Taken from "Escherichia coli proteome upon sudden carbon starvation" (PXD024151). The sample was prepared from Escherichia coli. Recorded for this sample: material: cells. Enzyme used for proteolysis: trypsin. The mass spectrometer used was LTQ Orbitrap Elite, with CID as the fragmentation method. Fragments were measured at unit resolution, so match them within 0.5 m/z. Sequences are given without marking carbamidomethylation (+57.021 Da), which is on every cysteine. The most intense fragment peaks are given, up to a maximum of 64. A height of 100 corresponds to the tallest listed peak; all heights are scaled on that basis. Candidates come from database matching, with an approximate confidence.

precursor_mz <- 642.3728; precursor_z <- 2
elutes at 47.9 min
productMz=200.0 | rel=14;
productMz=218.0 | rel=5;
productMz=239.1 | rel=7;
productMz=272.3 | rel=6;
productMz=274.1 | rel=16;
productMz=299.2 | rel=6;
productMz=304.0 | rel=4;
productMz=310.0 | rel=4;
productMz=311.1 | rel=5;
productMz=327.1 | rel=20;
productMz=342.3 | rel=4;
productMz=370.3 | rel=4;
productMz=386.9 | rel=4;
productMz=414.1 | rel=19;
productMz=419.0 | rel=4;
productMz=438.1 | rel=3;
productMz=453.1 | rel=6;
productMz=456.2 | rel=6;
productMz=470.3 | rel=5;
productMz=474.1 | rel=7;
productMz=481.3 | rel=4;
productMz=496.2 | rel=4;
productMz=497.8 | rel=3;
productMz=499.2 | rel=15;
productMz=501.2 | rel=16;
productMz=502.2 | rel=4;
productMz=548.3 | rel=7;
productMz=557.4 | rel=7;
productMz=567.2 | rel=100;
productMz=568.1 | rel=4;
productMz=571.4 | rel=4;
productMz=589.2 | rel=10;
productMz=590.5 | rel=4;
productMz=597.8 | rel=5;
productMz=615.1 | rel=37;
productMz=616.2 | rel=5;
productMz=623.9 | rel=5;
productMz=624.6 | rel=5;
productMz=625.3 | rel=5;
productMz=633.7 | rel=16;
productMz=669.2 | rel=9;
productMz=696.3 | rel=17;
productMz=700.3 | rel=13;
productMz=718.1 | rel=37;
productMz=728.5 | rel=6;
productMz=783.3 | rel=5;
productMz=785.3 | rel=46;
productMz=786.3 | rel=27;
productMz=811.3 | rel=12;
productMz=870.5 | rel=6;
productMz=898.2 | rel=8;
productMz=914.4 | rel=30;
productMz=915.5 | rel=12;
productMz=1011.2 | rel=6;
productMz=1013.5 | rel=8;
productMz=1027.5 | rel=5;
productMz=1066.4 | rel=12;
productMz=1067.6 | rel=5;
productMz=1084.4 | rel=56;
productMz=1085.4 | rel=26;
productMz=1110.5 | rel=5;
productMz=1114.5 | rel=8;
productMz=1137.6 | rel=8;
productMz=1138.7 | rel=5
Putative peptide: AKGLEGINSPVAK (0.99)
PTMs: none | Formula: C56H98N16O18 | Theoretical neutral mass: 1282.7245 Da | Precursor mass error: +5.1 ppm | Explained intensity: 47% | Backbone bonds with an ion: 9 of 12 | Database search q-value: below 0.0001 | Protein match: Aspartate--tRNA ligase (aspS, Q8XCI7) | Protein's organism: Escherichia coli | Observed mass: 1282.731 Da | Residues whose order the peaks leave open: A1-K2, G6-I7, P10-V11
Fragment ions: 218.0 y2 | 414.1 y4 | 501.2 y5 | 615.1 y6 | 785.3 y8 | 914.4 y9 | 1027.5 y10 | 1084.4 y11 | 200.0 b2 | 499.2 b5 | 669.2 b7 | 783.3 b8 | 1066.4 b11 | 1137.6 b12 | 239.1 b3-H2O | 481.3 b5-H2O | 502.2 y5 iso1 | 616.2 y6 iso1 | 786.3 y8 iso1 | 915.5 y9 iso1 | 1085.4 y11 iso1 | 1138.7 b12 iso1